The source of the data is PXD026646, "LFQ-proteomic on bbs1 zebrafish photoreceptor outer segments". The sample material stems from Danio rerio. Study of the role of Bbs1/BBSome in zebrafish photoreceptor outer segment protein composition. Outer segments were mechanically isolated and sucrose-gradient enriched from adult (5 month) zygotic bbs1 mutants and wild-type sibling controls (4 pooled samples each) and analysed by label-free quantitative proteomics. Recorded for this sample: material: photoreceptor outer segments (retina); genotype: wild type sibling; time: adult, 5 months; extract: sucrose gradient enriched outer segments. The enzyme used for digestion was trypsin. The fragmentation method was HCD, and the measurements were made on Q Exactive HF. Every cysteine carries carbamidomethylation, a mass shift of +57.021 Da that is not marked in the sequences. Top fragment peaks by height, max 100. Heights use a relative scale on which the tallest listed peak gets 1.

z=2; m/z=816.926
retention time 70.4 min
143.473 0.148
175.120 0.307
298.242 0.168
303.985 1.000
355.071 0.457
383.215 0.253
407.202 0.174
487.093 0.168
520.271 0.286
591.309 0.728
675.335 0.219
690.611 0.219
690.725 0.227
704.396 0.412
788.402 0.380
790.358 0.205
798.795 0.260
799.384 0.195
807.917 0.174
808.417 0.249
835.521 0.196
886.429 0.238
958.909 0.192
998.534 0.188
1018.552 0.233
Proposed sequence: LSADDLNSLIAHAHR (confidence 90%)
Modifications: none; Share of listed intensity explained: 36%; Bonds covered: 6 of 14; Species: Danio rerio
Ions assigned: 175.120 y1 | 383.215 y3 | 520.271 y4 | 591.309 y5 | 704.396 y6 | 807.917 prec-H2O++ | 808.417 prec-NH3++ | 1018.552 y9